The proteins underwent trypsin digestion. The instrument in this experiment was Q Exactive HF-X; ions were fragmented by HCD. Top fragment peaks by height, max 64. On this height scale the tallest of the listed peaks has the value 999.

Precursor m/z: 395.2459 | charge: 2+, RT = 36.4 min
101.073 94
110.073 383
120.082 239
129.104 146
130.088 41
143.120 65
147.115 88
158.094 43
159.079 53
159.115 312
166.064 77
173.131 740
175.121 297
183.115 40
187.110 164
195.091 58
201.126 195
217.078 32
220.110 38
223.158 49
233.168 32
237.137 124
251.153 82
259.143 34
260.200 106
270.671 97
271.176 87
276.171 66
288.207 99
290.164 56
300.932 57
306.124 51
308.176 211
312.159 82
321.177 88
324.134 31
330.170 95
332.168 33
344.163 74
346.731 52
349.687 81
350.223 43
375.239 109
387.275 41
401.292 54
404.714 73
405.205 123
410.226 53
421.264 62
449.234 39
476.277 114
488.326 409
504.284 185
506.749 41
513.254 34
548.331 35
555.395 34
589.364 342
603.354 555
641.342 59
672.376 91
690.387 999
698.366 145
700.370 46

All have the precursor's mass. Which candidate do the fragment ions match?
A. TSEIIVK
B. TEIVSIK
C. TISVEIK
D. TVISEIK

Answer: D (TVISEIK).

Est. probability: 0.95
Assignments: 173.131 (a2); 589.364 (y5); 201.126 (b2); 129.104 (y1-H2O); 476.277 (y4); 260.200 (y2); 147.115 (y1); 130.088 (y1-NH3); 183.115 (b2-H2O)
Further peaks fit a co-eluting peptide: AVHLFDAQGHEVTR, 4+, precursor 395.71. Ions: 175.121 (y1); 276.171 (y2); 308.176 (b3); 375.239 (y3); 421.264 (b4); 504.284 (y4); 641.342 (y5); 698.366 (y6)